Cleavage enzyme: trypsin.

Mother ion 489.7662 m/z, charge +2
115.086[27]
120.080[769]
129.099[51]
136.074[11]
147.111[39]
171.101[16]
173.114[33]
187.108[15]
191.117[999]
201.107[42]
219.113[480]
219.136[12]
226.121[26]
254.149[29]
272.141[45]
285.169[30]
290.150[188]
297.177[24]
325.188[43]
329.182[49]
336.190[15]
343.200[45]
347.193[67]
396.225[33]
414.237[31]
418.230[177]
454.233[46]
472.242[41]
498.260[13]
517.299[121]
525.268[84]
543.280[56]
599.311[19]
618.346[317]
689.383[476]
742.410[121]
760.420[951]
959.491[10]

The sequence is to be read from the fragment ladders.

The precursor at m/z 489.7662, charge 2+, has a neutral mass of 977.518 Da.

The y-ion series, read from the C-terminus, with a start of 19.018 (water plus a proton):
y1 147.111: +128.093 = K
y3 347.193: +200.082 = a gap that fits A + E (order open)
y4 418.230: +71.037 = A
y5 517.299: +99.069 = V
y6 618.346: +101.047 = T
y7 689.383: +71.037 = A
y8 760.420: +71.037 = A
Remainder from the last y ion to MH+: 218.11 = a gap that fits A + F (order open)

Reading the b ions from the N-terminus, with a proton (1.007) as the start:
b2 219.113: +218.106 = a gap that fits A + F (order open)
b3 290.150: +71.037 = A

That gives <gap 218.106>AATVA<gap 200.082>K; these steps do not settle the rest.

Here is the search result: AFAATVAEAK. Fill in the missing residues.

The gap of 218.106 is AF, calculated 218.106.
The gap of 200.082 is EA, calculated 200.080.
The whole peptide comes to 977.518 Da, against 977.518 measured.

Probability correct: 99%
Marked peaks: y1 = 147.111 | y3 = 347.193 | y4 = 418.230 | y5 = 517.299 | y6 = 618.346 | y7 = 689.383 | y8 = 760.420 | b2 = 219.113 | b3 = 290.150 | y3-H2O = 329.182 | y7-H2O²⁺ = 336.190 | y8-H2O = 742.410 | b3-H2O = 272.141 | a2 = 191.117 | internal-AATV = 343.200 | Imm-F = 120.080